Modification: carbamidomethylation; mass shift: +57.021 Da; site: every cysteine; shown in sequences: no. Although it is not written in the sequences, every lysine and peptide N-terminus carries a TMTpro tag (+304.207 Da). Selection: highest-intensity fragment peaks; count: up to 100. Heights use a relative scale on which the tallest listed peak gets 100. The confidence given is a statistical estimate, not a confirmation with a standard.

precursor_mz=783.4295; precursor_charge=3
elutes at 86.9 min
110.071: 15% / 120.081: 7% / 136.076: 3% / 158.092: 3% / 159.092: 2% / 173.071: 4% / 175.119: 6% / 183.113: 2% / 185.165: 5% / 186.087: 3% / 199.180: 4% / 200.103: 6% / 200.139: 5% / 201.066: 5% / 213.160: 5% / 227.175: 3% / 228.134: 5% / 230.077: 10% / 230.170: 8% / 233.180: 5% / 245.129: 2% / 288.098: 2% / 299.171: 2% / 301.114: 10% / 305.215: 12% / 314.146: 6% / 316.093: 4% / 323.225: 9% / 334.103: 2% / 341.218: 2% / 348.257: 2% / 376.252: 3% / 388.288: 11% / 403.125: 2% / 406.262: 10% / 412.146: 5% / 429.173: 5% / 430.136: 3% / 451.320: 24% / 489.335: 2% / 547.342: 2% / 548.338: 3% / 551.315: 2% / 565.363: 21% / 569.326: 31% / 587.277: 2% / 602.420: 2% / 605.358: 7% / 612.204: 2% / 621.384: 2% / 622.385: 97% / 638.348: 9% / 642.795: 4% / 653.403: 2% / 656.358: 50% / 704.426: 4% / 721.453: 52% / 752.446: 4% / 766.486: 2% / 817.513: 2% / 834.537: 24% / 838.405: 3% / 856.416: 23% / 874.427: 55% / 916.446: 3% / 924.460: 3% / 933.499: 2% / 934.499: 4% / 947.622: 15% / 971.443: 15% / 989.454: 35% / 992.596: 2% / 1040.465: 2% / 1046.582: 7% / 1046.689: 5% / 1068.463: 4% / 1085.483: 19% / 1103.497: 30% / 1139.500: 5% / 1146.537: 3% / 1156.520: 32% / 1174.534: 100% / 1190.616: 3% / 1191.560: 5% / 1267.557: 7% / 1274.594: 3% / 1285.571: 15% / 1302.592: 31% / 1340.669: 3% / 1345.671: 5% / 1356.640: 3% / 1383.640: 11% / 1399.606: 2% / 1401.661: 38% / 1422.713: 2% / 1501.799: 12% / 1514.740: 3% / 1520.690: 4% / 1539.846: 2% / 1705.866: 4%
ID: TYSW[+31.9898]DNAQVLLVGNK
Confidence: low, 60%
Next best: TYSW[+31.9898]DNAQVILVGNK, very low, 30%
Observed mass: 2347.267 Da
Annotated peaks, taking the likeliest candidate: {"136.076": "Y immonium", "158.092": "internal-NA-28", "159.092": "W immonium", "185.165": "internal-VL-28", "186.087": "internal-NA", "199.180": "internal-LL-28", "200.103": "internal-AQ", "200.139": "internal-QV-28", "213.160": "internal-VL", "227.175": "internal-LL", "228.134": "internal-QV", "230.077": "internal-DN", "299.171": "internal-AQV", "301.114": "internal-DNA", "305.215": "cleaved tag", "314.146": "internal-NAQ", "334.103": "internal-W[+31.9898]D", "341.218": "internal-QVL", "406.262": "b1", "429.173": "internal-DNAQ", "451.320": "y1", "548.338": "y2-17", "551.315": "b2-18", "565.363": "y2", "569.326": "b2", "605.358": "y3-17", "622.385": "y3", "638.348": "b3-18", "656.358": "b3", "704.426": "y4-17", "721.453": "y4", "817.513": "y5-17", "834.537": "y5", "856.416": "b4-18", "874.427": "b4", "947.622": "y6", "971.443": "b5-18", "989.454": "b5", "1046.689": "y7", "1085.483": "b6-18", "1103.497": "b6", "1146.537": "a7", "1156.520": "b7-18", "1174.534": "b7", "1274.594": "a8", "1285.571": "b8-17", "1302.592": "b8", "1383.640": "b9-18", "1401.661": "b9", "1514.740": "b10"}

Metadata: Biological source: Rattus norvegicus. Sample details: material: hippocampus; time: young adult (8 weeks old at start); tmt mix: ethanol gavage and water gavage rats; fraction: 8. Cleaved with trypsin. The instrument used was Q Exactive HF.